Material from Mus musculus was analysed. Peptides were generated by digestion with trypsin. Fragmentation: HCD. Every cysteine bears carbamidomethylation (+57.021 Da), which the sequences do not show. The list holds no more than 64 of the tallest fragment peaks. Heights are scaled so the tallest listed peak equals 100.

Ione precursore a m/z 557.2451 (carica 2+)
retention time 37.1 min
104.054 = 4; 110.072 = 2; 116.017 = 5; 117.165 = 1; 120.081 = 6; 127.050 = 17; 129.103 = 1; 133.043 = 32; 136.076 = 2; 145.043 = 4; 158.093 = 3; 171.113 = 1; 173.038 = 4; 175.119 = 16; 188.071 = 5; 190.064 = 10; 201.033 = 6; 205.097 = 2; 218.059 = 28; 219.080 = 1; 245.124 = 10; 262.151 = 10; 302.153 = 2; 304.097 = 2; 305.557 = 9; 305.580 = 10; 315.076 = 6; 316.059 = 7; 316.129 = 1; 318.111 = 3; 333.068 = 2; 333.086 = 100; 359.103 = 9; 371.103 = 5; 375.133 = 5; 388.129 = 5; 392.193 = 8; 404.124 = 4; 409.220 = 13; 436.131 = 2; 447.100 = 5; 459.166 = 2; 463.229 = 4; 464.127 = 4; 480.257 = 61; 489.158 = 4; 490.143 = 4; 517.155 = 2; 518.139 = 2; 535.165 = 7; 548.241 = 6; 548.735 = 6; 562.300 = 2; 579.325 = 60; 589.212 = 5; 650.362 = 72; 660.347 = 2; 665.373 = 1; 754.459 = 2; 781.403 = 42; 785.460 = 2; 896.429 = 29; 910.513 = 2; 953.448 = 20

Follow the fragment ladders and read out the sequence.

The precursor is at m/z 557.2451, its charge is 2+, and its neutral mass is 1112.476 Da.

y ions in order from the C-terminus, measured from water plus a proton (19.018):
y1 175.119: +156.101 = R
y2 262.151: +87.032 = S
y3 409.220: +147.069 = F
y4 480.257: +71.037 = A
y5 579.325: +99.068 = V
y6 650.362: +71.037 = A
y7 781.403: +131.041 = M
y8 896.429: +115.026 = D
y9 953.448: +57.019 = G
Step from the last y ion to MH+: 160.03 = C(+57.02)

Reading from the N-terminal end, the b series starts at a proton (1.007):
b2 218.059: +217.052 = perhaps C(+57.02) + G (order unknown)
b3 333.086: +115.027 = D
b4 464.127: +131.041 = M
b5 535.165: +71.038 = A

CGDMAVAFSR is the matched peptide, and its calculated mass is 1112.474 Da.

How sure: 0.99
Labelled peaks: 333.086 b3+, 650.362 y6+, 480.257 y4+, 579.325 y5+, 781.403 y7+, 133.043 a1+, 896.429 y8+, 218.059 b2+, 953.448 y9+, 175.119 y1+, 409.220 y3+, 245.124 y2-NH3+, 262.151 y2+, 190.064 a2+, 392.193 y3-NH3+, 535.165 b5+, 548.241 precursor-H2O++, 120.081 imm. F, 548.735 precursor-NH3++, 315.076 b3-H2O+, 375.133 internal GDMA, 464.127 b4+, 463.229 y4-NH3+, 104.054 imm. M, 158.093 y1-NH3+, 318.111 internal DMA, 517.155 b5-H2O+, 302.153 internal MAV, 436.131 a4+, 304.097 internal GDM, 562.300 y5-NH3+, 171.113 internal AV